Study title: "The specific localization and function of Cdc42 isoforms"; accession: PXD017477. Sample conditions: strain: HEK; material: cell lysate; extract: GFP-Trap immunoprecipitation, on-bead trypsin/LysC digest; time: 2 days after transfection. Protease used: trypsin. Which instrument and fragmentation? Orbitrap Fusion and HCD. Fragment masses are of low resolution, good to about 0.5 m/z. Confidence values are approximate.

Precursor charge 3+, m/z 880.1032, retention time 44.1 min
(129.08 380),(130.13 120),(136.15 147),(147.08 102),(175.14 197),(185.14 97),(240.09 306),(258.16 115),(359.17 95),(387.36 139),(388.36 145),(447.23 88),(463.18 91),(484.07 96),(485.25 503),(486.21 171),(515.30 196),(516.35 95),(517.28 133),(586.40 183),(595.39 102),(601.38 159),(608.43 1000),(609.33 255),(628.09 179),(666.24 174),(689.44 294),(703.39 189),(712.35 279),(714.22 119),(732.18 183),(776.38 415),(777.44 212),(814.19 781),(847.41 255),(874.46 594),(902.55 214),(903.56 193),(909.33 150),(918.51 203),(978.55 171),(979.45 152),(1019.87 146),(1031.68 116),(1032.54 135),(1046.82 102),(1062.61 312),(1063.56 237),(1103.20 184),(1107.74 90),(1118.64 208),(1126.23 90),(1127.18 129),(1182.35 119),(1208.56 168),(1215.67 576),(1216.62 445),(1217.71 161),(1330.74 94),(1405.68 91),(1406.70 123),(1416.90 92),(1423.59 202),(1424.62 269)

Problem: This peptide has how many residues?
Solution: Its length is 23 residues.

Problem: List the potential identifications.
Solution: EKEKPSYDTETDPSEGLMNVLKK [high]

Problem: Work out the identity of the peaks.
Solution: 608.43: y11++; 874.46: precursor-H2O+++; 1215.67: y11+; 1216.62: y11+ 13C; 129.08: y1-H2O+; 1062.61: y19++; 240.09: b2-H2O+; 712.35: b12++; 902.55: y8+; 1118.64: y10+; 1423.59: b12+; 515.30: b4+; 666.24: y12++; 601.38: y5+; 136.15: imm Y; 1019.87: b18++; 388.36: y3+; 1031.68: y9+; 147.08: y1+; 595.39: b5-NH3+ or b10-H2O++; 359.17: a3+; 1330.74: y12+; 1126.23: b20++

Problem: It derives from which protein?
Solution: Calcyclin-binding protein (CACYBP, Q9HB71), residues 175 to 197.